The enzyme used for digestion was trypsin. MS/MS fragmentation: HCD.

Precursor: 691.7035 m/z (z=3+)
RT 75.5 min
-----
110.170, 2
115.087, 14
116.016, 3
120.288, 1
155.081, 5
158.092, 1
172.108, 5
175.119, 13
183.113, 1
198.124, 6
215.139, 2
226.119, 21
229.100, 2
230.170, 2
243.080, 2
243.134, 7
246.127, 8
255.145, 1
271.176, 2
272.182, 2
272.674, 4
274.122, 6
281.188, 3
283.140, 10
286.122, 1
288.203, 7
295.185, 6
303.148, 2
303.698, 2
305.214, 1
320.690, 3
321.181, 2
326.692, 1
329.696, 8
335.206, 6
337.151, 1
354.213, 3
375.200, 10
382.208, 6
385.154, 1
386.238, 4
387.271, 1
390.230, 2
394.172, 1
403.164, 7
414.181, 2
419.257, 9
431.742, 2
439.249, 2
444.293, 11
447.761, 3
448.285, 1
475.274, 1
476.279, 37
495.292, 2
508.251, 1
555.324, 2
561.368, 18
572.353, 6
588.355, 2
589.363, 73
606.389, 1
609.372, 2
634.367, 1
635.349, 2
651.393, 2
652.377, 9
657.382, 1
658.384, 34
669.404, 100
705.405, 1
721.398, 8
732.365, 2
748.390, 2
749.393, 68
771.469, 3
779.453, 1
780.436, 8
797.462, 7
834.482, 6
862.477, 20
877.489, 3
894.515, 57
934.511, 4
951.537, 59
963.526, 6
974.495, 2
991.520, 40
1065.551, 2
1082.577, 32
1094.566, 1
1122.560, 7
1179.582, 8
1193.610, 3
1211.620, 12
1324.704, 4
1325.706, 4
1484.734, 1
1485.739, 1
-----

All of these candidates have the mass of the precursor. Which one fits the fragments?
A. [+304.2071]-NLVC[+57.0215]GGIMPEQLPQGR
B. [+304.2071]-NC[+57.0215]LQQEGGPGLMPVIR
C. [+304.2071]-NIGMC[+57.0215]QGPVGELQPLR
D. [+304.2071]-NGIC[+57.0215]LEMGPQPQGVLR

D: [+304.2071]-NGIC[+57.0215]LEMGPQPQGVLR. Totals of matched b and y ions: 2 for A, 4 for B, 5 for C and 23 for D.

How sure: confident, 99%
Peak labels: 175.119 (y1) | 288.203 (y2) | 387.271 (y3) | 444.293 (y4) | 572.353 (y5) | 669.404 (y6) | 335.206 (y6^2) | 797.462 (y7) | 894.515 (y8) | 447.761 (y8^2) | 951.537 (y9) | 1082.577 (y10) | 1211.620 (y11) | 1324.704 (y12) | 1484.734 (y13) | 419.257 (b1) | 476.279 (b2) | 589.363 (b3) | 749.393 (b4) | 862.477 (b5) | 991.520 (b6) | 1122.560 (b7) | 1179.582 (b8) | 158.092 (y1-17) | 271.176 (y2-17) | 555.324 (y5-17) | 652.377 (y6-17) | 326.692 (y6-17^2) | 780.436 (y7-17) | 877.489 (y8-17) | 439.249 (y8-17^2) | 934.511 (y9-17) | 1065.551 (y10-17) | 1193.610 (y11-18) | 732.365 (b4-17) | 974.495 (b6-17) | 448.285 (a2) | 561.368 (a3) | 721.398 (a4) | 834.482 (a5) | 963.526 (a6) | 1094.566 (a7) | 155.081 (int GP) | 198.124 (int PQ-28) | 215.139 (int LE-28) | 226.119 (int PQ) | 243.134 (int LE) | 246.127 (int IC[+57.0215]-28) | 274.122 (int IC[+57.0215]) | 283.140 (int GPQ) | 286.122 (int MGP) | 382.208 (int PQGV) | 385.154 (int C[+57.0215]LE-18) | 403.164 (int C[+57.0215]LE) | 414.181 (int MGPQ) | 495.292 (int PQGVL) | 508.251 (int PQPQG) | 305.214 (whole tag) | 1325.706 (y12 13C) | 1485.739 (y13 13C)